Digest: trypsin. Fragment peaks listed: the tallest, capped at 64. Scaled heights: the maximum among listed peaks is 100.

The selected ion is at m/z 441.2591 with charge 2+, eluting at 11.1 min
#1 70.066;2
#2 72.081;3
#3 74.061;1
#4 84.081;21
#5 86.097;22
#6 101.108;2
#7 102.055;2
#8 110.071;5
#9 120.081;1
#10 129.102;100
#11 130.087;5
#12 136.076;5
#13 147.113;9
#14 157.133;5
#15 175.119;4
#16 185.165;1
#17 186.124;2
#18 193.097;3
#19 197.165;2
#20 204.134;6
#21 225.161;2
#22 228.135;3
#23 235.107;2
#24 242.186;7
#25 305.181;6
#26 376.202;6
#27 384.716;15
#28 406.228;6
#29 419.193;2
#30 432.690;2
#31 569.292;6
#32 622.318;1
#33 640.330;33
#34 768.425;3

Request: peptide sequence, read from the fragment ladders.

At charge 2+, a precursor m/z of 441.2591 gives a neutral mass of 880.504 Da.

The y series goes from the C-terminus, and its starting value is water plus a proton (19.018):
y1 147.113: +128.095 = K
y2 204.134: +57.021 = G
y3 305.181: +101.047 = T
y4 406.228: +101.047 = T
y5 569.292: +163.064 = Y
y6 640.330: +71.038 = A
y7 768.425: +128.095 = K
Last y -> MH+ (whole peptide): 113.09 = L/I

Peptide: LKAYTTGK | calculated mass: 880.502 Da. The mass differences alone cannot distinguish L from I.

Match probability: 99%
Interpreted peaks: 74.061 is immonium T, 84.081 is immonium K-NH3, 86.097 is immonium L/I, 101.108 is immonium K, 129.102 is y_1-H2O, 130.087 is y_1-NH3, 136.076 is immonium Y, 147.113 is y_1, 186.124 is y_2-H2O, 204.134 is y_2, 225.161 is b_2-NH3, 235.107 is int AY, 242.186 is b_2, 305.181 is y_3, 376.202 is y_7-NH3++, 384.716 is y_7++, 406.228 is y_4, 569.292 is y_5, 622.318 is y_6-H2O, 640.330 is y_6, 768.425 is y_7